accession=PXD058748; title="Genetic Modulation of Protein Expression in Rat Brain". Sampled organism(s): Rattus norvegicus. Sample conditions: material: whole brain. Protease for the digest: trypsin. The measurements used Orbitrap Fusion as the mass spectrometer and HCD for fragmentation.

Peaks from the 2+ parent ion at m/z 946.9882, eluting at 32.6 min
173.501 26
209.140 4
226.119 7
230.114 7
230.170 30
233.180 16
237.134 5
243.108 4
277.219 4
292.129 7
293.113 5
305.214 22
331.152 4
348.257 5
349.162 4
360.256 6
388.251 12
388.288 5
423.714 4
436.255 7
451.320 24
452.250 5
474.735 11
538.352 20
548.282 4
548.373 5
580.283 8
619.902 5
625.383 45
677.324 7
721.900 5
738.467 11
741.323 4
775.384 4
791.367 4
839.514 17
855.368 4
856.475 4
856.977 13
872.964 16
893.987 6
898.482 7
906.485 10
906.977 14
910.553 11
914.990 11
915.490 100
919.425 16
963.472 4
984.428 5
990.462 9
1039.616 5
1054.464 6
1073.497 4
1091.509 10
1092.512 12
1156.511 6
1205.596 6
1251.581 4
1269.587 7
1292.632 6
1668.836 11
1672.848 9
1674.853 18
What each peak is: y1 451.32; y2 538.35; y3 625.38; y4 738.47; y5 839.51; y6 910.55; b1 452.25; b3 741.32; b4 855.37; b6 1054.46; b2-CH4SO 548.28; b3-CH4SO 677.32; b4-CH4SO 791.37; b5-CH4SO 919.43; b6-CH4SO 990.46; b7-CH4SO 1091.51; precursor-CH4SO(2+) 914.99; cleaved tag 305.21; b7-CH4SO M+1 1092.51
Potential peptides:
#1 [TMTpro]-M[Oxidation]C[Carbamidomethyl]ENQATISSK[TMTpro] (99%)
Molecular formula: C65[13C]14H135N17[15N]4O27S2; Explained intensity: 35%; Backbone bonds with an ion: 9 of 10; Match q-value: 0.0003